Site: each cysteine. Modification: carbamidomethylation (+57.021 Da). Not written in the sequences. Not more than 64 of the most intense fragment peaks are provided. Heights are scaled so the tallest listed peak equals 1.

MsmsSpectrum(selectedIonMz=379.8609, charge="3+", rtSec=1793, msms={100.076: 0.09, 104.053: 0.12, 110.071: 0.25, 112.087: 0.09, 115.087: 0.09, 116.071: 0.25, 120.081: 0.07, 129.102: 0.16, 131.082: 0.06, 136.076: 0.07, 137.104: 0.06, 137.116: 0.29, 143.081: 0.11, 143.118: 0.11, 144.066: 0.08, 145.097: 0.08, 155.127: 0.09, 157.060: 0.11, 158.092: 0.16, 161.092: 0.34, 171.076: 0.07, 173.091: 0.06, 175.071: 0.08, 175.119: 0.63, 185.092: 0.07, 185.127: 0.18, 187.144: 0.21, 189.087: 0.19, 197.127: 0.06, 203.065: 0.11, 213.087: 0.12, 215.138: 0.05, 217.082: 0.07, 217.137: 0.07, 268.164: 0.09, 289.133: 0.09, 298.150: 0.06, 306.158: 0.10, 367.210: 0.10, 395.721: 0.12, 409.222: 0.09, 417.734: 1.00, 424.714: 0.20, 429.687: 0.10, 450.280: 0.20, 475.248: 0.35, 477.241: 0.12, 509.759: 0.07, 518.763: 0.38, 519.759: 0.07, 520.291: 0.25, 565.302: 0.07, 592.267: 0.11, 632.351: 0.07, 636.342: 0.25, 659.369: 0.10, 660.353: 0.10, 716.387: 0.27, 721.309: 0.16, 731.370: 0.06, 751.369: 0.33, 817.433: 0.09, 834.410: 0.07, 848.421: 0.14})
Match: TSDTGRTLMR
Conf.: confident, 99%
Alternatives: none close
Elemental formula: C44H80N16O17S
Precursor error: +0.1 ppm
Bonds covered: 7 of 9
Source protein: Collagen alpha-1(XII) chain (COL12A1, Q99715)
Observed mass: 1136.561 Da
Order not fixed by the main ion series: G5-R6, T7-L8
Ions assigned: 104.05 immonium M; 112.09 immonium R-17; 158.09 y1-17; 161.09 a2; 171.08 b2-18; 175.07 SD-28 internal; 175.12 y1; 187.14 TL-28 internal; 189.09 b2; 197.13 TL-18 internal; 203.07 SD internal; 215.14 TL internal; 217.08 DT internal; 289.13 y2-17; 306.16 y2; 367.21 y6(2+); 409.22 y7-17(2+); 417.73 y7(2+); 475.25 y8(2+); 509.76 y9-18(2+); 518.76 y9(2+); 520.29 y4; 659.37 y5-17; 716.39 y6-17; 817.43 y7-17

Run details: Sample: Homo sapiens. The sample: material: breast tumour tissue (FFPE) spiked with super-SILAC mix. The proteins underwent trypsin digestion. The data were collected using HCD fragmentation.